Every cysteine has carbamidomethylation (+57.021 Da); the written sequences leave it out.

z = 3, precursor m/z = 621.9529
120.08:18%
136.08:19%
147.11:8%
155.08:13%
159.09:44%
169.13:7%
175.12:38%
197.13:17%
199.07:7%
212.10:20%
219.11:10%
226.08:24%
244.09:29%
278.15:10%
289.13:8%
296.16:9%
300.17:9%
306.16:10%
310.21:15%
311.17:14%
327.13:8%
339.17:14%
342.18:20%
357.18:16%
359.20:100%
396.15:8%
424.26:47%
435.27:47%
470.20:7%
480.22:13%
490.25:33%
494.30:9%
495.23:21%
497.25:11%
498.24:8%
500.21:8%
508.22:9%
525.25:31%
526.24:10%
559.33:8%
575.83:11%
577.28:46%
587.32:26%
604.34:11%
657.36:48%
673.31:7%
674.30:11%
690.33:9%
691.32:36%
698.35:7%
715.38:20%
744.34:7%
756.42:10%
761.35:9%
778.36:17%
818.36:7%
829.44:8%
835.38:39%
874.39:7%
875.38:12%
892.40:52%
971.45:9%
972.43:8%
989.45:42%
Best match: Q[+0.9840]NLWFANPGGSNSMPSR
How sure: 65%
Other possibilities: QN[+0.9840]LWFANPGGSNSMPSR (prob. 35%)
Same sequence; the site is what is uncertain.
From protein: Protein Smaug homolog 1 (SAMD4A, Q9UPU9)
Organism: Homo sapiens
Precursor neutral mass: 1862.837 Da
Annotated peaks (top candidate): 120.08 immonium F | 155.08 int PG | 159.09 immonium W | 175.12 y1 | 212.10 int NP | 219.11 int FA | 226.08 b2-H2O | 244.09 b2 | 300.17 int LW | 339.17 b3-H2O | 342.18 y3-NH3 | 357.18 b3 | 359.20 y3 | 490.25 y4 | 495.23 y10^2 | 500.21 int PGGSNS | 525.25 b4-H2O | 577.28 y5 | 674.30 y6-NH3 | 690.33 b5 | 691.32 y6 | 744.34 b6-NH3 | 778.36 y7 | 835.38 y8 | 874.39 y9-H2O | 892.40 y9 | 971.45 y10-H2O | 972.43 y10-NH3 | 989.45 y10

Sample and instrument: Species: Homo sapiens. Enzyme used for proteolysis: trypsin. Which fragmentation method? HCD.